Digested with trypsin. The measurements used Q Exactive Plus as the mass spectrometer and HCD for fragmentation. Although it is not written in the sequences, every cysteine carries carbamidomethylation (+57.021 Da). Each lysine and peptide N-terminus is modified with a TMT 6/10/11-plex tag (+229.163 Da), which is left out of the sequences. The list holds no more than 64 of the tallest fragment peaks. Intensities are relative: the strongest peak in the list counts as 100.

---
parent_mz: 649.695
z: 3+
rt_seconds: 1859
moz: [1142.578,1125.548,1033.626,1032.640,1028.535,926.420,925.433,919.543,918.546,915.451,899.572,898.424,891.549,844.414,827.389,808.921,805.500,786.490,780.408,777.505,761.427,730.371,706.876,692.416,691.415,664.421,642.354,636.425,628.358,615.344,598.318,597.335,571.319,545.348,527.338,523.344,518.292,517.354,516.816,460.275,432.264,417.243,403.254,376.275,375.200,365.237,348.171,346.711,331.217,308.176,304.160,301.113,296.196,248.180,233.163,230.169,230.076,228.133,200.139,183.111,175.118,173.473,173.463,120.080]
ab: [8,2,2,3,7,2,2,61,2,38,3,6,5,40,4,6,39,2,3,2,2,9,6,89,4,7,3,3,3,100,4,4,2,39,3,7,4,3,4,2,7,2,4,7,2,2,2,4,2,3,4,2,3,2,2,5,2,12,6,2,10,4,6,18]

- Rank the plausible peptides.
  TTLFLNLANDPTIER, confident

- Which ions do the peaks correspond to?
  imm F (120.08), y1 (175.12), int(LN-28) (200.14), int(LN) (228.13), int(ND) (230.08), cleaved tag (230.17), int(AND) (301.11), y2 (304.16), y5^2 (308.18), b1 (331.22), int(FLN) (375.20), y3 (417.24), b2 (432.26), a3 (517.35), y4 (518.29), b3-18 (527.34), b3 (545.35), y5-18 (597.34), y5-17 (598.32), y5 (615.34), a4 (664.42), b4 (692.42), y6 (730.37), a5 (777.51), b5 (805.50), y7-17 (827.39), y7 (844.41), a6 (891.55), y8-17 (898.42), y8 (915.45), b6 (919.54), y9 (1028.54), y10-17 (1125.55), y10 (1142.58)

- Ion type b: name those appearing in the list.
  b1, b2, b3, b4, b5 and b6.

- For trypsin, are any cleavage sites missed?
  No missed sites.

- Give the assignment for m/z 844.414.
  m/z 844.414: y7, the last 7 residues (NDPTIER), charge 1+.